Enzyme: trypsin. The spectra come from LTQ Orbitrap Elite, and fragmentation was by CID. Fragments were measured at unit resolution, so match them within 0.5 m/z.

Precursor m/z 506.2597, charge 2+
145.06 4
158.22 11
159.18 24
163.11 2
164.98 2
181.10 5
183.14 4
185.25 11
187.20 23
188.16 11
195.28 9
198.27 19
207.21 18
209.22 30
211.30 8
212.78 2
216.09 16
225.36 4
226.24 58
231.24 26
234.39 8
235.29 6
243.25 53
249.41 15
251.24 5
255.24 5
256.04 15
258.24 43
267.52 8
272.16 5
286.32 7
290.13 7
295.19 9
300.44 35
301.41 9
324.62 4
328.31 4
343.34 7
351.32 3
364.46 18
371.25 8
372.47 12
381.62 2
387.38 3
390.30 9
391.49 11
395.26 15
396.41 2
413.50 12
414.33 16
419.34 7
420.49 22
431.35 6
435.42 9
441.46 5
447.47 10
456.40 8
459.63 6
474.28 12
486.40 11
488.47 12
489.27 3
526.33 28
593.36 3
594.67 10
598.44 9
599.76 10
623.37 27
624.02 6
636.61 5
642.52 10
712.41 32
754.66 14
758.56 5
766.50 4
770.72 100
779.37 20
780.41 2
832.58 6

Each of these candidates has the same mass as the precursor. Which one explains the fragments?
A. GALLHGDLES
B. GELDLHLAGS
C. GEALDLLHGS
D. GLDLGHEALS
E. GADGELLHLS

Final answer: C, GEALDLLHGS. The number of matched b and y ions is 2 for A, 6 for B, 11 for C, 5 for D and 1 for E.

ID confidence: 99%
Fragment assignments:
b(3): 258.24
y(3): 300.44
b(7): 712.41
y(5): 526.33
a(2): 159.18
b(2): 187.20
y(4)-H2O: 395.26
y(7): 754.66
y(4) or y(8) 2+: 413.50
b(5): 486.40
b(4): 371.25
a(4): 343.34
y(2): 163.11
y(4)-H2O 13C: 396.41